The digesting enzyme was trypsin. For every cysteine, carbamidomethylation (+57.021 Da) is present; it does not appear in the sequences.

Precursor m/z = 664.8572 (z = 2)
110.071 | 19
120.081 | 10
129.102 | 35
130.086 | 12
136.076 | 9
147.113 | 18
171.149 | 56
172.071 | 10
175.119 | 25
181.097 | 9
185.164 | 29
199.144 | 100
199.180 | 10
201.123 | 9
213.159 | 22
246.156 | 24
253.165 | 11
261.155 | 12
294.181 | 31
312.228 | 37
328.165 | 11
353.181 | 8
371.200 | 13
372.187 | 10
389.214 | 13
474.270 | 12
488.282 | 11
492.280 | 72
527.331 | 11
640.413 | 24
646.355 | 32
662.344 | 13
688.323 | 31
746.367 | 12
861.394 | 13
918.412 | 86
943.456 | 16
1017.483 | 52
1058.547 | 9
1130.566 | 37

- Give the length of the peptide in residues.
  Peptide length = 12 residues.

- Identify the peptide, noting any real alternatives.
  VVIVGDEEVQNK [0.99]

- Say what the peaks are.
  m/z 129.102: y1-H2O+
m/z 130.086: y1-NH3+
m/z 147.113: y1+
m/z 171.149: a2+
m/z 185.164: int. VI-CO
m/z 199.144: b2+
m/z 213.159: int. VI
m/z 261.155: y2+
m/z 312.228: b3+
m/z 371.200: y3-H2O+
m/z 372.187: y3-NH3+
m/z 389.214: y3+
m/z 488.282: y4+
m/z 746.367: y6+
m/z 861.394: y7+
m/z 918.412: y8+
m/z 1017.483: y9+
m/z 1130.566: y10+

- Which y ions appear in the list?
  y1, y2, y3, y4, y6, y7, y8, y9 and y10.

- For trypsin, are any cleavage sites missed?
  Count: 0.

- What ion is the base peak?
  m/z: 199.144 | Ion: b2+ | Description: the first 2 residues (VV), charge 1+